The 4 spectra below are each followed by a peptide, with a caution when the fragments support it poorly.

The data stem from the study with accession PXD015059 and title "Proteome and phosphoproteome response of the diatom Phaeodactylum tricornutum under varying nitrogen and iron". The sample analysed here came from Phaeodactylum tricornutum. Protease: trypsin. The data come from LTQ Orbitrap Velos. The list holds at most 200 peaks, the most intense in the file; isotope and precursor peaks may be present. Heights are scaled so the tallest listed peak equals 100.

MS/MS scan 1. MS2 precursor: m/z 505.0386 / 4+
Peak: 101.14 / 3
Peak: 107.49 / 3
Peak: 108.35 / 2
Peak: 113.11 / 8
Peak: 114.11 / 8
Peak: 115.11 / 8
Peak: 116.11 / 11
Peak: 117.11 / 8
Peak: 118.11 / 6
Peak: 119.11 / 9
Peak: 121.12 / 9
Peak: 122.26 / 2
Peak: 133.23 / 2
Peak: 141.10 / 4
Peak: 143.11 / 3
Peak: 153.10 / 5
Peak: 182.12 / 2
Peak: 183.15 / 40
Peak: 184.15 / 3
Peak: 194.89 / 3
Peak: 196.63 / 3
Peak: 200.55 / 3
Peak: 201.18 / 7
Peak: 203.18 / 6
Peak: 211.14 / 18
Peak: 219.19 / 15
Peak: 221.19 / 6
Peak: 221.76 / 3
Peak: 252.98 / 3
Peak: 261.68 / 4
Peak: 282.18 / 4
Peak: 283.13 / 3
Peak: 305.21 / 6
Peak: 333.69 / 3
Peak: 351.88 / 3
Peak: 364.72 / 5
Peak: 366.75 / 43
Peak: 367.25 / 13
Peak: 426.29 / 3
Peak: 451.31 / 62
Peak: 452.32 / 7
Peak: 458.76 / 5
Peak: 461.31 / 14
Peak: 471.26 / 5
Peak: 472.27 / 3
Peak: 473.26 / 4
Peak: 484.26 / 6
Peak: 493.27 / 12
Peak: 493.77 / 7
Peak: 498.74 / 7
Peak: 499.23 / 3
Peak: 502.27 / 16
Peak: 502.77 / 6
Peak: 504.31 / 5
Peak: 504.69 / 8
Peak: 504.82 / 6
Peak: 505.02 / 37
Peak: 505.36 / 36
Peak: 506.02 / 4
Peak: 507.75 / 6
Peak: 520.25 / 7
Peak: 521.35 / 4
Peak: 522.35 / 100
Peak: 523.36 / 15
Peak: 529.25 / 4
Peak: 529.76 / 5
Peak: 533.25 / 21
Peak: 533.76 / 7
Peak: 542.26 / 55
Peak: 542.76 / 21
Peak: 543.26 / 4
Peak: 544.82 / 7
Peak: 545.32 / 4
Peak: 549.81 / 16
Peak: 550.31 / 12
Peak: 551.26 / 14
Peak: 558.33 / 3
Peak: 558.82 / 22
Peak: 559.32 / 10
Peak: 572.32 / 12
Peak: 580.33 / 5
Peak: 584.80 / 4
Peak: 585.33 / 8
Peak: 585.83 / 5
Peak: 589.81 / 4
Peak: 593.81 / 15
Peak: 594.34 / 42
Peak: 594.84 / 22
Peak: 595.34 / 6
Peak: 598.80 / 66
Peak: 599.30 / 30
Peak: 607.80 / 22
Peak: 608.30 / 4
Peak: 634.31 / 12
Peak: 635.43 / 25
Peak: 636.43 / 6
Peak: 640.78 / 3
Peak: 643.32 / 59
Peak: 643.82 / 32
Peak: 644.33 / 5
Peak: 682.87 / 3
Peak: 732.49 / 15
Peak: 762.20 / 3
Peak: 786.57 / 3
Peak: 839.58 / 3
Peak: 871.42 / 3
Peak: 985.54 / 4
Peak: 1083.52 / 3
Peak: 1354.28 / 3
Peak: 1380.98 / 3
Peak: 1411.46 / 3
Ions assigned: y1 +K[iTRAQ8plex] at 451.31, y2 +A at 522.35, y2^2 at 261.68, y3 +L at 635.43, y4 +P at 732.49, y4^2 at 366.75, b1 +[iTRAQ8plex]-R at 461.31, b6^2 at 507.75, b7^2 +S at 551.26, b8^2 +L at 607.80, b9^2 +A at 643.32, b4-H3PO4^2 at 364.72, b6-H3PO4^2 at 458.76, b6-H2O^2 at 498.74, b6-NH3^2 at 499.23, b7-H2O at 1083.52, b7-H3PO4^2 at 502.27, b7-H2O^2 at 542.26, b8-H3PO4^2 at 558.82, b8-H2O^2 at 598.80, b9-H3PO4^2 at 594.34, b9-H2O^2 at 634.31, int(PL-CO) at 183.15, int(PL) at 211.14, int(LAP) at 282.18, cleaved tag at 305.21, tag reporter at 113.11, tag reporter at 114.11, tag reporter at 115.11, tag reporter at 116.11, tag reporter at 117.11, tag reporter at 118.11, tag reporter at 119.11, tag reporter at 121.12, int(PL-CO) M+1 at 184.15, y4^2 M+1 at 367.25, y1 M+1 at 452.32, b7-H3PO4^2 M+1 at 502.77, y2 M+1 at 523.36, b7-H2O^2 M+1 at 542.76, b8-H3PO4^2 M+1 at 559.32, b9-H3PO4^2 M+1 at 594.84, b8-H2O^2 M+1 at 599.30, b8^2 M+1 at 608.30, y3 M+1 at 636.43, b9^2 M+1 at 643.82, b9^2 M+2 at 644.33
Top candidate: [iTRAQ8plex]-RPTS[Phospho]STSLAPLAK[iTRAQ8plex]
Assignment confidence: 0.70
Could also be: [iTRAQ8plex]-RPT[Phospho]SSTSLAPLAK[iTRAQ8plex] (0.20)
The site of the modification is ambiguous.
Protein: Uncharacterized protein (PTTT1_LOCUS41181, A0A8J9SFN4)

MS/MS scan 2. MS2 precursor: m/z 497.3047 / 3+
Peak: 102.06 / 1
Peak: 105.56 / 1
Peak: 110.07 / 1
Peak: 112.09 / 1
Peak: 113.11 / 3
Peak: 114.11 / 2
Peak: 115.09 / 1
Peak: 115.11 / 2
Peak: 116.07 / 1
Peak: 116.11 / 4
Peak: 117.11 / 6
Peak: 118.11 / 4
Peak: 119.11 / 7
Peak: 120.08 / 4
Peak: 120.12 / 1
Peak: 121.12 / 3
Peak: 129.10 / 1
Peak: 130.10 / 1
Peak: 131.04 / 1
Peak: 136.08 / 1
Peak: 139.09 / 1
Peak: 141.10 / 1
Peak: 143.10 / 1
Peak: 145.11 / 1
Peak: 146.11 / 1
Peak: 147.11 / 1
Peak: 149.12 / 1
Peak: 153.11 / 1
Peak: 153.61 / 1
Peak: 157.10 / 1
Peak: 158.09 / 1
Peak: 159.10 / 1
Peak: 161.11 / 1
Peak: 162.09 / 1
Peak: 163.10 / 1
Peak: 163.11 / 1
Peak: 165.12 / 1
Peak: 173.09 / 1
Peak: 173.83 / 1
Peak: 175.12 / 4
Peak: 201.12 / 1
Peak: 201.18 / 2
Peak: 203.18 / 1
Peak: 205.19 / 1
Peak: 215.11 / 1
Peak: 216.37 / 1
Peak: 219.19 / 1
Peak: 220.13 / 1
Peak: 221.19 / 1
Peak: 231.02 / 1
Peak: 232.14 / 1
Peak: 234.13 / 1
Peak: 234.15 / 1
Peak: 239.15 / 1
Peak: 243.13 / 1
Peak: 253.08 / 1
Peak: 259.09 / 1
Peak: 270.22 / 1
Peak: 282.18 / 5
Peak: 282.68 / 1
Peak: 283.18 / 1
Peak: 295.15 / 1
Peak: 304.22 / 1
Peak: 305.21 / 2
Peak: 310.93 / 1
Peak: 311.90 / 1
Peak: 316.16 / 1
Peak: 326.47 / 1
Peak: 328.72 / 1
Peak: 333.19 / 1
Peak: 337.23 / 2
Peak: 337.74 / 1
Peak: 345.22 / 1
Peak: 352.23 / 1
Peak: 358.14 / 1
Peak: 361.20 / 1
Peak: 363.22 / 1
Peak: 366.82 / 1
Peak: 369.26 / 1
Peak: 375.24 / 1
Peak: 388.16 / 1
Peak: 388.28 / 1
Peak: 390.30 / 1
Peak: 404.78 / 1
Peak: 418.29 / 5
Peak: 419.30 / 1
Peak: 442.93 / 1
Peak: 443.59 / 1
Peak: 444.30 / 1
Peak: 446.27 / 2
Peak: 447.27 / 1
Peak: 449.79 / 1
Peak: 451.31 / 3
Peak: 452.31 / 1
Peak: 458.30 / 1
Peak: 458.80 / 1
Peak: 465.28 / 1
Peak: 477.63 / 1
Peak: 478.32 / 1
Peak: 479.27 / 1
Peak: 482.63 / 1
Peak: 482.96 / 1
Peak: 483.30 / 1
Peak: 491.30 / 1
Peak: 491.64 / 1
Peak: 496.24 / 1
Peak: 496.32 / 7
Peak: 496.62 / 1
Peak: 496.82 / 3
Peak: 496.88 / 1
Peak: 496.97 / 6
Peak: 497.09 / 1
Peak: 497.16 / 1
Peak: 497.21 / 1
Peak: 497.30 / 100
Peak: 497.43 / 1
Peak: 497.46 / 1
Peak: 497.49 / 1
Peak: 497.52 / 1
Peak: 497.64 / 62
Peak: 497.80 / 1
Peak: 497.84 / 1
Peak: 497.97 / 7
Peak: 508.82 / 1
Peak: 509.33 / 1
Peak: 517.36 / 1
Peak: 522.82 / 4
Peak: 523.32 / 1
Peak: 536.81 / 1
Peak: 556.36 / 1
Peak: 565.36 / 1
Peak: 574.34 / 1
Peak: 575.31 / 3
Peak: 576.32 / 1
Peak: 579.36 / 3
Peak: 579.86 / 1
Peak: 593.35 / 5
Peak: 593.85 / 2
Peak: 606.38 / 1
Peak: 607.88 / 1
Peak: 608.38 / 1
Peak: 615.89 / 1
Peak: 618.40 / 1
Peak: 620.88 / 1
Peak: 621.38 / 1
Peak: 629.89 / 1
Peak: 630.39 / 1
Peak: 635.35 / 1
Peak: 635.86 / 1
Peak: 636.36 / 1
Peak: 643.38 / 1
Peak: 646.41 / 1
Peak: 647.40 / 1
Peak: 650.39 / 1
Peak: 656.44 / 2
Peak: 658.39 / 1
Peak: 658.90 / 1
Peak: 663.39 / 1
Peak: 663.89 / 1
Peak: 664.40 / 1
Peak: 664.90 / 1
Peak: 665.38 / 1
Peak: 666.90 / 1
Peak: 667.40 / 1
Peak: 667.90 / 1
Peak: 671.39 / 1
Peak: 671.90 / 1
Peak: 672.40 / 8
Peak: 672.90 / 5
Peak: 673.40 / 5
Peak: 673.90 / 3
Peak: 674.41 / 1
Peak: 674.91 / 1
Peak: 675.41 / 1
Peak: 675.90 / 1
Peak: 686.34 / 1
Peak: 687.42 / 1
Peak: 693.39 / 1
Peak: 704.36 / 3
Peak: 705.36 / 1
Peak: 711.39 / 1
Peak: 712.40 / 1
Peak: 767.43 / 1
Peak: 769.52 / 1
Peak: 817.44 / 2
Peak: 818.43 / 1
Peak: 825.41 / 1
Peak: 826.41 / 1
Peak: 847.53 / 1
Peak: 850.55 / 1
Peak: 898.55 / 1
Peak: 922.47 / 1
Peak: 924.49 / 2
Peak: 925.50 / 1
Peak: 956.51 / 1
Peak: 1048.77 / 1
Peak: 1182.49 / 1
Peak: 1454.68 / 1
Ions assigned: y1 +R at 175.12, y2 +G at 232.14, y3 +T at 333.19, y4 +L at 446.27, y5 +E at 575.31, y6 +E at 704.36, y7 +I at 817.44, y9^2 +VR at 536.81, b1 +[iTRAQ8plex]-L at 418.29, b2 +V at 517.36, b3^2 +R at 337.23, b5^2 +IE at 458.30, b6^2 +E at 522.82, b7^2 +L at 579.36, b8^2 +T at 629.89, b9^2 +G at 658.39, y1-NH3 at 158.09, y2-NH3 at 215.11, y3-NH3 at 316.16, y6-H2O at 686.34, y8-NH3 at 956.51, b3-NH3 at 656.44, b3-NH3^2 at 328.72, b4-NH3 at 769.52, b5-NH3 at 898.55, b5-NH3^2 at 449.79, b8-H2O^2 at 620.88, a1 at 390.30, p-H2O^3 at 491.30, p^3 at 497.30, int(VRI) at 369.26, E immonium at 102.06, R-NH3 immonium at 112.09, tag reporter at 113.11, tag reporter at 114.11, tag reporter at 115.11, tag reporter at 116.11, tag reporter at 117.11, tag reporter at 118.11, tag reporter at 119.11, tag reporter at 120.12, tag reporter at 121.12, b3^2 M+1 at 337.74, b1 M+1 at 419.30, y4 M+1 at 447.27, b5^2 M+1 at 458.80, p-H2O^3 M+1 at 491.64, b6^2 M+1 at 523.32, y5 M+1 at 576.32, b7^2 M+1 at 579.86, b8-H2O^2 M+1 at 621.38, b8^2 M+1 at 630.39, y6 M+1 at 705.36
Top candidate: [iTRAQ8plex]-LVRIEELTGR
Assignment confidence: 0.99
Could also be: none
Monoisotopic mass: 1488.8931 Da; Cleavages seen: 9 of 9; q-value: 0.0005; Protein: phosphoglucomutase (alpha-D-glucose-1,6-bisphosphate-dependent) (PGM_1, B7FSE5)

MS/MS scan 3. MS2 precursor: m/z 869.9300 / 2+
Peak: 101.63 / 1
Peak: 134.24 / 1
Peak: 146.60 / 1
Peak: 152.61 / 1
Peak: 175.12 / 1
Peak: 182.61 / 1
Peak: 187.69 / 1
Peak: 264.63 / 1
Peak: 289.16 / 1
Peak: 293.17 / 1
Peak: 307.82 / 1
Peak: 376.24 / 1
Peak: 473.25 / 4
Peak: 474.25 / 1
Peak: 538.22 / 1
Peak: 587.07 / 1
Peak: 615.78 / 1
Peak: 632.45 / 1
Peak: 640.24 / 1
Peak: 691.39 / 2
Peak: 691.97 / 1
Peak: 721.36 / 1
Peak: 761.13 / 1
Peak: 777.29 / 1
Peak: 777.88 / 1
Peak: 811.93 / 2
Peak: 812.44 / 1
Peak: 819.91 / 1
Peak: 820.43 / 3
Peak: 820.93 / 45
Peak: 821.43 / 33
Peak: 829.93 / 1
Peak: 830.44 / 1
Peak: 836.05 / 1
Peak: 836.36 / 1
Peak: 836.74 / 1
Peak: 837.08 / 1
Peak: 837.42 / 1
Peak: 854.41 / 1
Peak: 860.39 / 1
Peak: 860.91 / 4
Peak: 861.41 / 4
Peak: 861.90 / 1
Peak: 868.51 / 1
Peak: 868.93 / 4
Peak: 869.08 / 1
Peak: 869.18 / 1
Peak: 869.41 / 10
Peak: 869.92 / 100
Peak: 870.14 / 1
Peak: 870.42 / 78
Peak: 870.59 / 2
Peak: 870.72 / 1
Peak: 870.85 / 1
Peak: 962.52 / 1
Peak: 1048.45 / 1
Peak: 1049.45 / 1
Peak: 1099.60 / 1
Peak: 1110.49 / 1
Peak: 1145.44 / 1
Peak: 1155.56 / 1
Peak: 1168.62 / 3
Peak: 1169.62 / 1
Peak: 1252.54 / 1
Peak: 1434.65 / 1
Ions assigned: y1 +R at 175.12, y3 +GG at 289.16, y5 +PS at 473.25, y6 +S[Phospho] at 640.24, y7 +H at 777.29, y10 +TGL at 1048.45, b1 +[iTRAQ8plex]-A at 376.24, b4 +SID at 691.39, b8 at 1099.60, b9-H3PO4 at 1168.62, p-H3PO4^2 at 820.93, p-H2O^2 at 860.91, p^2 at 869.92, y5 M+1 at 474.25, p-H3PO4^2 M+1 at 821.43, p-H2O^2 M+1 at 861.41, p^2 M+1 at 870.42, y10 M+1 at 1049.45, b9-H3PO4 M+1 at 1169.62
Top candidate: [iTRAQ8plex]-ASIDTGLHS[Phospho]PSGGR
Assignment confidence: 0.90
Could also be: none
Monoisotopic mass: 1737.8354 Da; Cleavages seen: 7 of 13; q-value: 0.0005; Protein: SP-RING-type domain-containing protein (PHATRDRAFT_42735, B7FPC7)

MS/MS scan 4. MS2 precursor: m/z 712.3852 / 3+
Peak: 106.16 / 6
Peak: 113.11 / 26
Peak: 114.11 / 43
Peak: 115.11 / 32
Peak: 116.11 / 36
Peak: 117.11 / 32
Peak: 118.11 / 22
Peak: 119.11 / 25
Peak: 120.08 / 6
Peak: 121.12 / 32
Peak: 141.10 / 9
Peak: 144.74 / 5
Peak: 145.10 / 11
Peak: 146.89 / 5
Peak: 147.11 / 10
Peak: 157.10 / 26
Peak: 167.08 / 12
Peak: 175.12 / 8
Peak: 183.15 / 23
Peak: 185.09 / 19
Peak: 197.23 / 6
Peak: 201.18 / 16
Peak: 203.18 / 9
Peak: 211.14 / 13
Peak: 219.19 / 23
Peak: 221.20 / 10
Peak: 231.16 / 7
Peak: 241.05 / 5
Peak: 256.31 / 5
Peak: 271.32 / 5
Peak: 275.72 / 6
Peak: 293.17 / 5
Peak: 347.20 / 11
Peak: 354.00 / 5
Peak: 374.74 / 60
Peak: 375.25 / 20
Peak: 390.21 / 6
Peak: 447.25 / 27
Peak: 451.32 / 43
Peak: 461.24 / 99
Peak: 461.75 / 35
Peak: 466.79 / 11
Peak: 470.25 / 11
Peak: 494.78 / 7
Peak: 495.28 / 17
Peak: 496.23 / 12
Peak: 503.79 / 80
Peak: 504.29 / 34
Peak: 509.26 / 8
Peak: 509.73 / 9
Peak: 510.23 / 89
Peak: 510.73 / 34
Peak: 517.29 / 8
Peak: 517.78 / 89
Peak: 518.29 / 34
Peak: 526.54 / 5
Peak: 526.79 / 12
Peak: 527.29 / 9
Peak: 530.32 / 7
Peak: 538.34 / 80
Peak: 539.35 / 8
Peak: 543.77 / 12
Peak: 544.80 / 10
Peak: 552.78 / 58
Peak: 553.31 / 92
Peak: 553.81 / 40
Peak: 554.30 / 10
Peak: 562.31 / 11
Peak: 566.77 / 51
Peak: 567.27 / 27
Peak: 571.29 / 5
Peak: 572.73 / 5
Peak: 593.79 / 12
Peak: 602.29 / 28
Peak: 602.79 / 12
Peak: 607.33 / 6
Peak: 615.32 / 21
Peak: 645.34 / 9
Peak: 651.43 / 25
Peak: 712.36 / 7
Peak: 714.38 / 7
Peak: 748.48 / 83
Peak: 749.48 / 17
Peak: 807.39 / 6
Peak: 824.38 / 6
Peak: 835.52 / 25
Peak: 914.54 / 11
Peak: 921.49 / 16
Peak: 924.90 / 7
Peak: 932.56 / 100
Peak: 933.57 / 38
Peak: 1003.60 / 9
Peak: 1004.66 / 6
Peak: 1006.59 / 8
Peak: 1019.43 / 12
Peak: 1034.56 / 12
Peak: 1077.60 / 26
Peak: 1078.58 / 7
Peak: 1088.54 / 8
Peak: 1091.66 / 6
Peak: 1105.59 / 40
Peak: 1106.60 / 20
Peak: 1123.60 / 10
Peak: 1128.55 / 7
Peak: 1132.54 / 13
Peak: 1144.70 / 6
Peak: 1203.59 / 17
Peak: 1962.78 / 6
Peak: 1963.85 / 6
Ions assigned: y1 +K[iTRAQ8plex] at 451.32, y2 +S at 538.34, y3 +L at 651.43, y4 +P at 748.48, y4^2 at 374.74, y5 +S at 835.52, y6 +P at 932.56, y6^2 at 466.79, y7 +A at 1003.60, b1^2 +[iTRAQ8plex]-R at 231.16, b5^2 at 510.23, b6 +L at 1132.54, b6^2 at 566.77, b7^2 +A at 602.29, b3-H3PO4^2 at 347.20, b5-H3PO4 at 921.49, b5-H3PO4^2 at 461.24, b6-H3PO4 at 1034.56, b6-H3PO4^2 at 517.78, b7-H3PO4 at 1105.59, b7-H3PO4^2 at 553.31, b9-H3PO4^2 at 645.34, int(PS-CO) at 157.10, int(PS-H2O) at 167.08, int(PL-CO) at 183.15, int(PS) at 185.09, int(PL) at 211.14, tag reporter at 113.11, tag reporter at 114.11, tag reporter at 115.11, tag reporter at 116.11, tag reporter at 117.11, tag reporter at 118.11, tag reporter at 119.11, tag reporter at 121.12, y4^2 M+1 at 375.25, b5-H3PO4^2 M+1 at 461.75, b5^2 M+1 at 510.73, b6-H3PO4^2 M+1 at 518.29, b7-H3PO4^2 M+1 at 553.81, b6^2 M+1 at 567.27, b7^2 M+1 at 602.79, y4 M+1 at 749.48, y6 M+1 at 933.57, b7-H3PO4 M+1 at 1106.60
Top candidate: [iTRAQ8plex]-RYS[Phospho]NNLAPSPLSK[iTRAQ8plex]
Assignment confidence: 0.99
Could also be: none
Monoisotopic mass: 2134.1397 Da; Cleavages seen: 9 of 12; Protein: GtrA-like protein domain-containing protein (PHATRDRAFT_38511, B7G629)